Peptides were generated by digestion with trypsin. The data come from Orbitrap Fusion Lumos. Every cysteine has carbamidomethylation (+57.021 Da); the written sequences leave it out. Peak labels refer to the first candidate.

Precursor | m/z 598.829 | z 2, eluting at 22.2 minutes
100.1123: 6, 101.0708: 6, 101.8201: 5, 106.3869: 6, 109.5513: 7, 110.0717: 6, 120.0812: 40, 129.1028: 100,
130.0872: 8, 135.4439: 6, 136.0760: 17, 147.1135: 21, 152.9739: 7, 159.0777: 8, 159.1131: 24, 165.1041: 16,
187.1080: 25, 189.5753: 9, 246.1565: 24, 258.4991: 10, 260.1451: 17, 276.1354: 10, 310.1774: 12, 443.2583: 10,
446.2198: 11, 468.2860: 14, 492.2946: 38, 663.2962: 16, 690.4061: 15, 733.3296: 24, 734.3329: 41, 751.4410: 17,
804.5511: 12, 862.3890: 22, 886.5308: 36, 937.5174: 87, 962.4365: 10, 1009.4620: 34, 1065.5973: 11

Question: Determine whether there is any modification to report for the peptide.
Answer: No reportable modification.

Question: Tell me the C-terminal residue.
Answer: K = lysine.

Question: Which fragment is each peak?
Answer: 129.10 -> y1-H2O; 130.09 -> y1-NH3; 136.08 -> imm Y; 147.11 -> y1; 260.15 -> b2; 310.18 -> y2; 446.22 -> b3; 751.44 -> y6; 937.52 -> y7; 1065.60 -> y8

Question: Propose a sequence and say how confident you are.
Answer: MKWTNLLYK
How sure: 0.99

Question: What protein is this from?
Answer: Surfeit locus protein 6 (SURF6, O75683), residues 268 to 276.

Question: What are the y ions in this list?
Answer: y1, y2, y6, y7 and y8.

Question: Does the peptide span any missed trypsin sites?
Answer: 1 missed, following K2.